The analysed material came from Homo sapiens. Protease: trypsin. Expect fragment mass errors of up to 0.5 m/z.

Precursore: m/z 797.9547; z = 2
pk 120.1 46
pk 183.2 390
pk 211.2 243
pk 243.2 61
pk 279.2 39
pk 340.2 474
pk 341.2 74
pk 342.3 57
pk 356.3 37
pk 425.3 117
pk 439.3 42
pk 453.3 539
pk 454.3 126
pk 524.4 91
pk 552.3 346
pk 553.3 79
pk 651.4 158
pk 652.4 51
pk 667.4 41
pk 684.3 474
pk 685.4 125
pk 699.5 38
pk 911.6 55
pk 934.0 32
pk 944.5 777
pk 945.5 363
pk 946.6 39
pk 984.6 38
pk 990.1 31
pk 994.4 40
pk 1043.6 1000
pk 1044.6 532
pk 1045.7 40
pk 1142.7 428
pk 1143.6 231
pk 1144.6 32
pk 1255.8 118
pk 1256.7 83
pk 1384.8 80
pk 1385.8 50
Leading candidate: PIELVVFLPALC[+125.0477]R, probability 90%
Source protein: Large ribosomal subunit protein eL8 (RPL7A, P62424)
Protein's organism: Homo sapiens
What each peak is: 684.3 is y5+, 944.5 is y7+, 1043.6 is y8+, 1142.7 is y9+, 1255.8 is y10+, 1384.8 is y11+, 211.2 is b2+, 340.2 is b3+, 453.3 is b4+, 552.3 is b5+, 651.4 is b6+, 911.6 is b8+, 667.4 is y5-NH3+, 183.2 is a2+, 425.3 is a4+, 524.4 is a5+, 120.1 is imm F, 454.3 is b4+ iso1, 553.3 is b5+ iso1, 652.4 is b6+ iso1, 685.4 is y5+ iso1, 945.5 is y7+ iso1, 1044.6 is y8+ iso1, 1143.6 is y9+ iso1, 1256.7 is y10+ iso1, 1385.8 is y11+ iso1